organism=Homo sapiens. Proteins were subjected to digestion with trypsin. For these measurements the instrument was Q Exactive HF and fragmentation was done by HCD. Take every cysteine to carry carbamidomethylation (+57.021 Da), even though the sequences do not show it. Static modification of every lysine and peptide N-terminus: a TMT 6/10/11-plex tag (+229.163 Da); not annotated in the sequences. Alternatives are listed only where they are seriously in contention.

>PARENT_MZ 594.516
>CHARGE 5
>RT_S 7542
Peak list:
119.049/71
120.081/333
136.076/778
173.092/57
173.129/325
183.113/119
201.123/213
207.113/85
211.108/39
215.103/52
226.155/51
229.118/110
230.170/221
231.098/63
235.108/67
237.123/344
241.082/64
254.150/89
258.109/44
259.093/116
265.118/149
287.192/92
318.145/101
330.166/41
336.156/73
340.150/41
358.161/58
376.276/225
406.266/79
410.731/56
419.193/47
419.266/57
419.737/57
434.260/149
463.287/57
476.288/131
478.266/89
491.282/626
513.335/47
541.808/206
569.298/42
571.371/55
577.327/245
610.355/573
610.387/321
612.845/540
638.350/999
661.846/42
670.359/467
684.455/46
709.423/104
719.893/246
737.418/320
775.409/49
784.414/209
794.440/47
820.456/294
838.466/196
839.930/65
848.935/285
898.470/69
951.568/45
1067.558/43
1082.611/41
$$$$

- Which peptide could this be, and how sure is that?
  GFGFVTYATVEEVDAAMNARPHK (prob. 0.99)

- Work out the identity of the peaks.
  y1 (376.28), y2 (513.34), y3 (610.39), y5 2+ (419.27), y6 (951.57), y6 2+ (476.29), y7 (1082.61), y7 2+ (541.81), y8 2+ (577.33), y9 2+ (612.85), y10 2+ (670.36), y11 2+ (719.89), y12 2+ (784.41), y13 2+ (848.94), y14 2+ (898.47), b1 (287.19), b2 (434.26), b3 (491.28), b4 (638.35), b5 (737.42), b6 (838.47), y10-NH3 2+ (661.85), y12-H2O 2+ (775.41), y13-H2O 2+ (839.93), b6-H2O (820.46), a2 (406.27), a3 (463.29), a4 (610.36), a5 (709.42), int AT (173.09), int VT-CO (173.13), int VT-H2O (183.11), int VT (201.12), int YA-CO (207.11), int VE-H2O (211.11), int VD (215.10), int VE (229.12), int EE-CO (231.10), int YA (235.11), int TY-CO (237.12), int EE-H2O (241.08), int DAA (258.11), int EE (259.09), int TY (265.12), int TYA-H2O (318.15), int TVE (330.17), int TYA (336.16), int VEE-H2O (340.15), int VEE (358.16), imm(F) (120.08), imm(Y) (136.08), tag ion (230.17)

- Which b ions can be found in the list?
  b1, b2, b3, b4, b5 and b6.

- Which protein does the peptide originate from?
  Heterogeneous nuclear ribonucleoprotein A1 (HNRNPA1, P09651), residues 56 to 78 (not unique: other genes encoding it, 1).

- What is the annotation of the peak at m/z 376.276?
  m/z 376.276 = y1; the last residue (K), charge 1+.